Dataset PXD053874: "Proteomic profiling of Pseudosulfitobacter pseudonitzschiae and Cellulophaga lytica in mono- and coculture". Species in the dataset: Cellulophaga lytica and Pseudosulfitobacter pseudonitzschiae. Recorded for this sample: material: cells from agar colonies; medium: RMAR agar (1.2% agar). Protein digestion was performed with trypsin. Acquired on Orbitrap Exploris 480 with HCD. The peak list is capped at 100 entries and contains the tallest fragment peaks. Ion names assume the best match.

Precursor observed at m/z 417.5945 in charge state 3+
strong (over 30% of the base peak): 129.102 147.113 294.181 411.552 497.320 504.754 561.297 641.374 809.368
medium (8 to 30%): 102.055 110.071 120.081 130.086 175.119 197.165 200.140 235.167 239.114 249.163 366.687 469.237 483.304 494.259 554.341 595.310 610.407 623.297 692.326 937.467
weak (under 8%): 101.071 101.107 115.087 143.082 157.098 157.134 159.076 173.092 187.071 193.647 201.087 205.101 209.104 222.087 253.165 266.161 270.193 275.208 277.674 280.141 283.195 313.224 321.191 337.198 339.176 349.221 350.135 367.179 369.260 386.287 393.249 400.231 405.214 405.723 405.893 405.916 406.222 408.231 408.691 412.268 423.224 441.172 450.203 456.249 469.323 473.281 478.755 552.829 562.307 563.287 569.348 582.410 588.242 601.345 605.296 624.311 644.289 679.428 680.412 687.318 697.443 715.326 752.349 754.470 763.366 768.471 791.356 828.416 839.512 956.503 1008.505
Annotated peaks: {"147.113": "y1 +K", "275.208": "y2 +K", "412.268": "y3 +H", "483.304": "y4 +A", "554.341": "y5 +A", "277.674": "y5 2+", "641.374": "y6 +S", "321.191": "y6 2+", "569.348": "y10 2+", "270.193": "b2 +IR", "369.260": "b3 +V", "497.320": "b4 +Q", "249.163": "b4 2+", "610.407": "b5 +L", "697.443": "b6 +S", "349.221": "b6 2+", "768.471": "b7 +A", "839.512": "b8 +A", "552.829": "b10 2+ +HK", "129.102": "y1-H2O", "130.086": "y1-NH3", "253.165": "b2-NH3", "679.428": "b6-H2O", "680.412": "b6-NH3", "469.323": "a4", "582.410": "a5", "280.141": "internal-AAH", "337.198": "internal-AHK", "101.071": "imm Q", "101.107": "imm K", "110.071": "imm H"}
Best candidate: IRVQLSAAHKK (99%)
Modifications: none; Theoretical neutral mass: 1249.7619 Da; Bond coverage: 10 of 10; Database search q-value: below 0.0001